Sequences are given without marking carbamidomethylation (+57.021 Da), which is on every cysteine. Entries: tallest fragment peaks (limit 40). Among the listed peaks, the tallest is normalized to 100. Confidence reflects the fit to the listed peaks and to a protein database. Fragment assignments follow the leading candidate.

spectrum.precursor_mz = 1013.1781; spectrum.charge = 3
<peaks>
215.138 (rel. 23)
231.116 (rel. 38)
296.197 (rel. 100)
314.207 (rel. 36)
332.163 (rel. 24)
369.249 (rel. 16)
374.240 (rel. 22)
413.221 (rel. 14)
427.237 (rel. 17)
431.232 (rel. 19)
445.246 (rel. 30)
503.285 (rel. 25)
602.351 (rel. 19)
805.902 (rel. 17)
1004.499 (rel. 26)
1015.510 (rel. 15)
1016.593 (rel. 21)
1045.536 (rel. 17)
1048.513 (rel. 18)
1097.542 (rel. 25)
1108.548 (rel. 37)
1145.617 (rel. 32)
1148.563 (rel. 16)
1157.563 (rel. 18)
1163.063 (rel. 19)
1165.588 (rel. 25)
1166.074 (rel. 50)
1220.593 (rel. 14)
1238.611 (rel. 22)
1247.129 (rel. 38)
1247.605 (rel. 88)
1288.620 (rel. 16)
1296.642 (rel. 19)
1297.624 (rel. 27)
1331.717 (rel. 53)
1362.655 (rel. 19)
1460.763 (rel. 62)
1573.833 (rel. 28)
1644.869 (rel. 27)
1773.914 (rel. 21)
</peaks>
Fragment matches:
215.138  b2
231.116  int. VM
296.197  b3-H2O
314.207  b3
332.163  int. TVM
374.240  y3
427.237  b4-H2O
431.232  int. TVMV
445.246  b4
503.285  y4
602.351  y5
1015.510  y18++
1016.593  y9
1108.548  y20++
1145.617  y10
1157.563  y21-NH3++
1166.074  y21++
1238.611  y22-H2O++
1247.605  y22++
1288.620  y23-NH3++
1331.717  y12
1362.655  y24++
1460.763  y13
1573.833  y14
1644.869  y15
1773.914  y16
Proposed peptides:
- LTVMVYN(+0.98)GEQQEAIESVENATKVENIK - toss-up
- LTVMVYNGEQQEAIESVENATKVENIK at M+1 - long shot
The extra dalton could be deamidation or an isotope peak.

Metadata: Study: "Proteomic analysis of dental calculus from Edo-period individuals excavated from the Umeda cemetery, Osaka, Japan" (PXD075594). Palaeoproteomic analysis of dental calculus from premodern commoners buried in an urban cemetery, used to identify dietary proteins and assess the accessibility of food items. Calculus from each individual was extracted separately, and EDTA and pellet fractions were analysed by LC-MS/MS alongside bone collagen stable isotope analysis. Calculus (<10 mg) decalcified with EDTA (Tryps-IN protocol); EDTA supernatant and washed pellet fractions digested with trypsin and Lys-C, C18 StageTip cleanup; LC-MS/MS on Orbitrap Q Exactive Plus. Conditions of this sample: organism: Homo sapiens; material: dental calculus (archaeological). Digestion of the proteins employed trypsin. Recorded with HCD fragmentation (instrument: Q Exactive Plus).